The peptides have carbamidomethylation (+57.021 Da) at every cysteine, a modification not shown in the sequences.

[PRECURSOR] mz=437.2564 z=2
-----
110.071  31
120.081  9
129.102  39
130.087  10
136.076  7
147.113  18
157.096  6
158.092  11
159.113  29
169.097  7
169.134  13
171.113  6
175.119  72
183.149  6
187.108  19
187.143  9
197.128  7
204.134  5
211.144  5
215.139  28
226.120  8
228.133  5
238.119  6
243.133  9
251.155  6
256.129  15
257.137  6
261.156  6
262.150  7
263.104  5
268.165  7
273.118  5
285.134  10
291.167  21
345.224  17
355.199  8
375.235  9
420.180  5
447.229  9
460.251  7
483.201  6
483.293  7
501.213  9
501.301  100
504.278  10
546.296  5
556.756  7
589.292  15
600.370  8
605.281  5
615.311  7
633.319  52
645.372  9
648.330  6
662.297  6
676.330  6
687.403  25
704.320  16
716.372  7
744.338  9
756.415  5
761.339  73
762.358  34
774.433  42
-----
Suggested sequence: VSSVPSGLK, probability 0.70; alternatively VSSPVSGLK, probability 0.05
The order of two neighbouring residues is in doubt.
Fragment annotation for the leading candidate: [(129.102, "y1-18"), (130.087, "y1-17"), (147.113, "y1"), (159.113, "a2"), (169.097, "b2-18"), (187.108, "b2"), (251.155, "y5^2"), (256.129, "b3-18"), (355.199, "b4-18"), (483.293, "y5-18"), (501.301, "y5"), (600.370, "y6"), (687.403, "y7"), (774.433, "y8")]

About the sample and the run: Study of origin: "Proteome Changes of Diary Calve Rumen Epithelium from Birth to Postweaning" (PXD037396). Source species: Bos taurus. Sample details: strain: Holstein; material: rumen epithelium. Protease: trypsin. MS instrument: Q Exactive HF | fragmentation: HCD.